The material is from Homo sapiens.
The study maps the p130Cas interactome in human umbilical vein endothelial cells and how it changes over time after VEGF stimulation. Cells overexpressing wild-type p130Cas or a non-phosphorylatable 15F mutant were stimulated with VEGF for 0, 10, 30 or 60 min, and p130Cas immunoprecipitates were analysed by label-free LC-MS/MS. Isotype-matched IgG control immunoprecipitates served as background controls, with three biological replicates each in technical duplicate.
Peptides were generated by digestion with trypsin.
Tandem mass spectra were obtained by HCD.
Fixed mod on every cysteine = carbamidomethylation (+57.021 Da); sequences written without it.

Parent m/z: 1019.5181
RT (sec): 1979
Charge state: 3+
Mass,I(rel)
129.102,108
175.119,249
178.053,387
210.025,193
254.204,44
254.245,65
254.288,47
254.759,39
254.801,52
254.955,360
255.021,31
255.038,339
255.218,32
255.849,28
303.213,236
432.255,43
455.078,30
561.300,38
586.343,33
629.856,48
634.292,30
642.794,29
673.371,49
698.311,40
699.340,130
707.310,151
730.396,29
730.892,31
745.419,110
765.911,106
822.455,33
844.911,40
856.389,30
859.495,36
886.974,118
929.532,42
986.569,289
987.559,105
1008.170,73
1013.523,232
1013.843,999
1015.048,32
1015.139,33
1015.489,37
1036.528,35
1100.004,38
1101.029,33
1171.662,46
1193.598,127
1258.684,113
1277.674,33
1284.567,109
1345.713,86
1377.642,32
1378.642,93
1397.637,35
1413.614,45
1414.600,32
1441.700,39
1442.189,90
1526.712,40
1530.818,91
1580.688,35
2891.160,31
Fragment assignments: y1 175.119, y2 303.213, y3 432.255, y4 561.300, y6 745.419, y8 929.532, y9 986.569, y11 1171.662, y11^2 586.343, y12^2 629.856, y13^2 673.371, y14^2 730.396, y15 1530.818, y15^2 765.911, y16^2 822.455, y17^2 886.974, b7 856.389, b11 1284.567, b11^2 642.794, b12 1413.614, b12^2 707.310, b13 1526.712, b21^2 1100.004, b26^2 1377.642, b27^2 1441.700, b11-17^2 634.292, b12-18^2 698.311, b14-17 1580.688, precursor-18^3 1013.523, precursor-17^3 1013.843, y14^2 isotope 730.892
Candidate: QAQQERDELADEIANSSGKGALALEEKR
Confidence: 99%
PTMs: none
Formula: C125H210N40O49
Mass error: +5.0 ppm
Matched intensity: 54%
Bonds covered: 16 of 27
Protein's organism: Homo sapiens